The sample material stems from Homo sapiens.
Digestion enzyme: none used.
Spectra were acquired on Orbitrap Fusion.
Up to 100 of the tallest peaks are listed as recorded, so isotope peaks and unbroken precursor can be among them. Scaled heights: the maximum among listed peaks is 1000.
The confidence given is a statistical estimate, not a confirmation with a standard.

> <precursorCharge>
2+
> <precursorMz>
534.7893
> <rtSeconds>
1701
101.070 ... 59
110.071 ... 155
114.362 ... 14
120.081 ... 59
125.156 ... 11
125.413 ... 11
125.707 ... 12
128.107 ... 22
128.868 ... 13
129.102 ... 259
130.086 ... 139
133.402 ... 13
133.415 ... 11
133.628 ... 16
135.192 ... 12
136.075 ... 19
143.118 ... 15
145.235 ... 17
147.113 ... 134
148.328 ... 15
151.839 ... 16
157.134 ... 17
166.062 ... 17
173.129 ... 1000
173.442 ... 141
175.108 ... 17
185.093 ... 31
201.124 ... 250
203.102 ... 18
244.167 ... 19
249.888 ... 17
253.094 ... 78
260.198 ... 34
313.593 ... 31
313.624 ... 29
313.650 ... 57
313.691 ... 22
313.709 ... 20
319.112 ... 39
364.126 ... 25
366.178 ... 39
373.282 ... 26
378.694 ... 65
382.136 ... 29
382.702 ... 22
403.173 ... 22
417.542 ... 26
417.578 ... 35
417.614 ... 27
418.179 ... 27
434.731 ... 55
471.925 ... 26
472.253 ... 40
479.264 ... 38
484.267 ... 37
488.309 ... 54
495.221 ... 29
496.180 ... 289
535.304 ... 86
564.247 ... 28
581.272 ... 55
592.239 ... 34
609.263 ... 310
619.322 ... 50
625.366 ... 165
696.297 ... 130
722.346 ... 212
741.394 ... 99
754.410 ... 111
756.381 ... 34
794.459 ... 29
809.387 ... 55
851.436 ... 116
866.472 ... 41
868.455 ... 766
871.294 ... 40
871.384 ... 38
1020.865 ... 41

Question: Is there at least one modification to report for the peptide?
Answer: Negative.

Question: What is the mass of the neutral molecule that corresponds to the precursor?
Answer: First m/z − 1.00728, then × 2: 1067.564 Da.

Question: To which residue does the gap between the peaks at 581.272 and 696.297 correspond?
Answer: The two peaks differ by 115.025; this matches aspartate (D), residue mass 115.027.

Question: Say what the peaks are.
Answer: y1 (147.113); y2 (260.198); y3 (373.282); y4 (488.309); y5 (625.366); y6 (754.410); y7 (868.455); y7^2+ (434.731); y8^2+ (484.267); b2 (201.124); b5 (581.272); b6 (696.297); b7 (809.387); y1-H2O (129.102); y1-NH3 (130.086); y7-NH3 (851.436); b5-NH3 (564.247); a2 (173.129); int(HD) (253.094); int(EHD-H2O) (364.126); int(HDL) (366.178); int(EHD) (382.136); int(HDLL) (479.264); int(EHDL) (495.221); int(NEHD) (496.180); H immonium (110.071)

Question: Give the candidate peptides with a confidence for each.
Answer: TVNEHDLLK - 0.99